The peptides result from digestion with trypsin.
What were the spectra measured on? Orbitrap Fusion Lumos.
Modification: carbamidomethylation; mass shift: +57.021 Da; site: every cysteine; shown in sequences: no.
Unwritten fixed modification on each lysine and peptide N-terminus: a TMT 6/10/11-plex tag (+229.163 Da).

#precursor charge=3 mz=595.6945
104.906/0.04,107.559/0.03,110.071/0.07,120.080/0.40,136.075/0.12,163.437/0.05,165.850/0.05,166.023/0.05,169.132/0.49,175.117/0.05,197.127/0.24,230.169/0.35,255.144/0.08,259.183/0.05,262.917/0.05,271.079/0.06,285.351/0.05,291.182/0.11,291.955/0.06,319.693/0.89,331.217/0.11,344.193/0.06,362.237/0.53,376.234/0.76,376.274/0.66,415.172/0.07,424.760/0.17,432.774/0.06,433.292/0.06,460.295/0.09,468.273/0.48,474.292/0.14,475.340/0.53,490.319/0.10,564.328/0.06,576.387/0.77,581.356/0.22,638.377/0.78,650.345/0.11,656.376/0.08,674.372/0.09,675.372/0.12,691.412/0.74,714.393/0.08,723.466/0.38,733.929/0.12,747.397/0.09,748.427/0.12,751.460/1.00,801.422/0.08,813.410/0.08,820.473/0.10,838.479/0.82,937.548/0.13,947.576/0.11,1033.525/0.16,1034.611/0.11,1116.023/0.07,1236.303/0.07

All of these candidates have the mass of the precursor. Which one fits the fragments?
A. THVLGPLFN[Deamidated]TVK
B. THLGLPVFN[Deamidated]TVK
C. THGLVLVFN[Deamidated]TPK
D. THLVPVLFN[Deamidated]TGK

Pick B, THLGLPVFN[Deamidated]TVK.

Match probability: 99%
Assignments:
110.07 Imm-H
120.08 Imm-F
169.13 int. PV-CO
197.13 int. PV
230.17 tag ion
291.18 b3++
319.69 b4++
331.22 b1
344.19 int. PVF
376.23 b5++
376.27 y1
424.76 b6++
468.27 b2
474.29 b7++
475.34 y2
576.39 y3
581.36 b3
638.38 b4
691.41 y4
723.47 a5
751.46 b5
820.47 y5-H2O
838.48 y5
937.55 y6
947.58 b7